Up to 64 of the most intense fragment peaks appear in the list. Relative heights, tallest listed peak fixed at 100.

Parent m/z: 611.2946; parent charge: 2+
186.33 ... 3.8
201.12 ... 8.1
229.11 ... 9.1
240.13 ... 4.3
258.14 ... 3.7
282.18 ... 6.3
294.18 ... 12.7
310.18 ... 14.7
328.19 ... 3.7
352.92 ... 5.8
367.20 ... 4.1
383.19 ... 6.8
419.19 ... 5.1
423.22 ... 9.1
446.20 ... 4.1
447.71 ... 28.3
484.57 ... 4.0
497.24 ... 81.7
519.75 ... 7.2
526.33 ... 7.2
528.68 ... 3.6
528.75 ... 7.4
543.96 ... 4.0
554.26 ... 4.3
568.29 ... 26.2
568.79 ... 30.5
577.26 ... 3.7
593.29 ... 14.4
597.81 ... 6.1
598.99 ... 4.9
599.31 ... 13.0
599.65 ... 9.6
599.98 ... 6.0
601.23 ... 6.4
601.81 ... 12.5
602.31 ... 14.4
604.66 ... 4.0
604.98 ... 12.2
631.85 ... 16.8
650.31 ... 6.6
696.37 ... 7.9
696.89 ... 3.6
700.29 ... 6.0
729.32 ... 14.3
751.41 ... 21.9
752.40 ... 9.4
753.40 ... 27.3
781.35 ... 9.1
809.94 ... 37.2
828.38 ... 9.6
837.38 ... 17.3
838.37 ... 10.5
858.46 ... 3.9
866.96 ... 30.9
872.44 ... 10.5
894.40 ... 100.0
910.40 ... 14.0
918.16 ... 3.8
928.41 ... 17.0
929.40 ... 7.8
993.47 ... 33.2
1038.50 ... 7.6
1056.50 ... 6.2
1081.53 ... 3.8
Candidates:
1. EVVGPEGMEKF	99%
PTMs: none | Formula: C54H84N12O18S | Error: -0.1 ppm | Explained intensity: 48% | Protein: DCN1-like protein 5 (DCUN1D5, Q9BTE7) | Position in protein: 63-73 | Taxon: Homo sapiens | Neutral mass: 1220.575 Da | Residues the ladder does not order: E1-V2, P5-G7
Identified fragments: 240.13 = int EK-H2O | 258.14 = int EK | 294.18 = y2 | 310.18 = b3-H2O | 328.19 = b3 | 367.20 = b4-H2O | 383.19 = int VGPE | 419.19 = y7++ | 423.22 = y3 | 446.20 = int GMEK | 447.71 = y8++ | 497.24 = y9++ | 519.75 = b10-H2O++ | 528.75 = b10++ | 554.26 = y4 | 650.31 = b7-H2O | 781.35 = b8-H2O | 837.38 = y7 | 894.40 = y8 | 910.40 = b9-H2O | 928.41 = b9 | 993.47 = y9 | 1038.50 = b10-H2O | 1056.50 = b10

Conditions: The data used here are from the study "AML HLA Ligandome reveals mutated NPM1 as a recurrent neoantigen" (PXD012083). Sample: Homo sapiens. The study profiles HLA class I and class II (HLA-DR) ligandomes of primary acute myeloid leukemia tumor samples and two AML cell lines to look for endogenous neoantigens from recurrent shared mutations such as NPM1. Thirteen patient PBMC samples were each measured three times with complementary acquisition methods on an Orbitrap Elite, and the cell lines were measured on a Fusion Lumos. The peptides were measured without protease digestion. Note that fragmentation was by CID.